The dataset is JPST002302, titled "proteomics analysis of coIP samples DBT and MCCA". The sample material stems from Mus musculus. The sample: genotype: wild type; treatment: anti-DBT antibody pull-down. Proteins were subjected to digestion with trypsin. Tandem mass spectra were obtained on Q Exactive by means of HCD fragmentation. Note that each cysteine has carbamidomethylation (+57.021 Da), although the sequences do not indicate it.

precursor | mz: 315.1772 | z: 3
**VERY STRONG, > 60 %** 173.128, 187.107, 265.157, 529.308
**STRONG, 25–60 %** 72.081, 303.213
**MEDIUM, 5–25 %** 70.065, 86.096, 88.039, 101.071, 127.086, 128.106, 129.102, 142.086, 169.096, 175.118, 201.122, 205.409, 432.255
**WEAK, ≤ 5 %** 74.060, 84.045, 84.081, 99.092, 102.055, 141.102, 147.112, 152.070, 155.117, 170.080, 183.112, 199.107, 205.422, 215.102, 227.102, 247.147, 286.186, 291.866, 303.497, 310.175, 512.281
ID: DVTVPEKR
Probability correct: 0.99
PTMs: none
Bonds covered: 5 of 7
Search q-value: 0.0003
From protein: Titin (Ttn, A2ASS6)
Residues: 13283-13290
Neutral mass: 942.510 Da
Interpreted peaks:
70.065: imm. P
72.081: imm. V
74.060: imm. T
84.045: imm. E-H2O
84.081: imm. K-NH3
88.039: a(1)
102.055: imm. E
173.128: int. VT-CO
175.118: y(1)
183.112: int. VT-H2O
187.107: a(2)
199.107: int. PE-CO
201.122: int. VT
215.102: b(2)
227.102: int. PE
265.157: y(4) 2+
286.186: y(2)-NH3
303.213: y(2)
432.255: y(3)
529.308: y(4)